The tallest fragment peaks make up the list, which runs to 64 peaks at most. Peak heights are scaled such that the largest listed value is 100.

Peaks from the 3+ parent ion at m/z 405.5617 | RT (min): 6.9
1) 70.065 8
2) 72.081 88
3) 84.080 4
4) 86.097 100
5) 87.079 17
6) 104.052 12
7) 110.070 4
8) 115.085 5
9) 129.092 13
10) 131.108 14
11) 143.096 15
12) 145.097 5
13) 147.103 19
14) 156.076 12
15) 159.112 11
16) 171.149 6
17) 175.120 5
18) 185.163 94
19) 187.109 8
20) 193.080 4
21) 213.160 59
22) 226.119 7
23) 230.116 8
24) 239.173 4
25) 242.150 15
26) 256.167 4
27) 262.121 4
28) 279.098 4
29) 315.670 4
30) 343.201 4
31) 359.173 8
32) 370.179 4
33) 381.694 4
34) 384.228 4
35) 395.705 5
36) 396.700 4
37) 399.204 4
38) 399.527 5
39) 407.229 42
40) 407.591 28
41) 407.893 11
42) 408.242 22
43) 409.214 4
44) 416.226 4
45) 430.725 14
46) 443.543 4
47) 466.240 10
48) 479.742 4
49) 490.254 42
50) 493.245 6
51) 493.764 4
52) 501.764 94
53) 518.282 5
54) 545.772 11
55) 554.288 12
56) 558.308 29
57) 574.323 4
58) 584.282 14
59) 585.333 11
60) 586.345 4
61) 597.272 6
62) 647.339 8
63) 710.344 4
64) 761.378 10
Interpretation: VLAAVNAGDKEK (confidence 0.99)
Modifications: none | Formula: C52H91N15O18 | Precursor error: -2.8 ppm | Intensity explained: 54% | Backbone bonds with an ion: 6 of 11 | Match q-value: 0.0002 | Taxon: Methylotuvimicrobium alcaliphilum | Neutral mass: 1213.663 Da | Stretches of unproven order: A7-K12
Fragment ions: imm V = 72.08, imm K-NH3 = 84.08, imm L/I = 86.10, a2 = 185.16, b2 = 213.16, AAV internal = 242.15, LAA internal = 256.17, y8 2+ = 430.73, y9 2+ = 466.24, y10-NH3 2+ = 493.25, y10 2+ = 501.76, y11 2+ = 558.31, y6 = 647.34, y7 = 761.38

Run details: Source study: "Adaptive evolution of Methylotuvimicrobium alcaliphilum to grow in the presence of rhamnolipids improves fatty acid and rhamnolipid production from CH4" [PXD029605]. The biological source of the sample is Methylotuvimicrobium alcaliphilum 20Z. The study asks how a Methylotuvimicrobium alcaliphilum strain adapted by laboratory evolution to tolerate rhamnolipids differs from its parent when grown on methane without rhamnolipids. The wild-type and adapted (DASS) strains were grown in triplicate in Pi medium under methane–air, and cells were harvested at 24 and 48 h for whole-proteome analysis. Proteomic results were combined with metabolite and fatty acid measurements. Sample details: material: cells; medium: Pi medium with methane. Protein cleavage by trypsin. Recorded on 6550 iFunnel Q-TOF LC/MS.